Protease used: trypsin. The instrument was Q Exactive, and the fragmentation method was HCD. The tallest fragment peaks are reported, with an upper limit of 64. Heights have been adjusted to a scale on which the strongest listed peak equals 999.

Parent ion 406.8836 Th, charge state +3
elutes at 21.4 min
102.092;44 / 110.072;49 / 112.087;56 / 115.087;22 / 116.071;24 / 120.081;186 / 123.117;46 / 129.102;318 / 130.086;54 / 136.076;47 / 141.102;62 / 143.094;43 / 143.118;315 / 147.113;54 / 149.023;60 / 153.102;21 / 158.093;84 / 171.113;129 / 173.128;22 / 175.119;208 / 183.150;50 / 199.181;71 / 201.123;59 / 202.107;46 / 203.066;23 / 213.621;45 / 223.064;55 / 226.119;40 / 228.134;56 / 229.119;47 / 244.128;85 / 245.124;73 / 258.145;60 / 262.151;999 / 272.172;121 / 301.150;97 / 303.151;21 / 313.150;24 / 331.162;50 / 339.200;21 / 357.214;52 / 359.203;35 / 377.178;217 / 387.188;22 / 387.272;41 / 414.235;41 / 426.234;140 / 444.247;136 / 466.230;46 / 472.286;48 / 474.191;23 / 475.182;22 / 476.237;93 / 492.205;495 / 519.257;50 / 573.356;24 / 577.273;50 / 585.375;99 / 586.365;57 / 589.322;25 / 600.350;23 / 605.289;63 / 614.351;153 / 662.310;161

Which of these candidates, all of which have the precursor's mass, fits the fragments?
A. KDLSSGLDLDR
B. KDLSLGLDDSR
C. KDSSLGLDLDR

B fits best. Count the b and y ions that match: 4 for A, 11 for B and 3 for C.

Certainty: 99%
Assignments:
- 175.119: y1
- 262.151: y2
- 377.178: y3
- 492.205: y4
- 605.289: y5
- 303.151: y5^2
- 662.310: y6
- 244.128: b2
- 357.214: b3
- 444.247: b4
- 614.351: b6
- 158.093: y1-17
- 245.124: y2-17
- 474.191: y4-18
- 475.182: y4-17
- 226.119: b2-18
- 339.200: b3-18
- 426.234: b4-18
- 213.621: b4-18^2
- 143.118: int(LG-28)
- 171.113: int(LG)
- 173.128: int(LS-28)
- 201.123: int(LS)
- 203.066: int(DS)
- 229.119: int(DL)
- 258.145: int(SLG)
- 112.087: R-17 immonium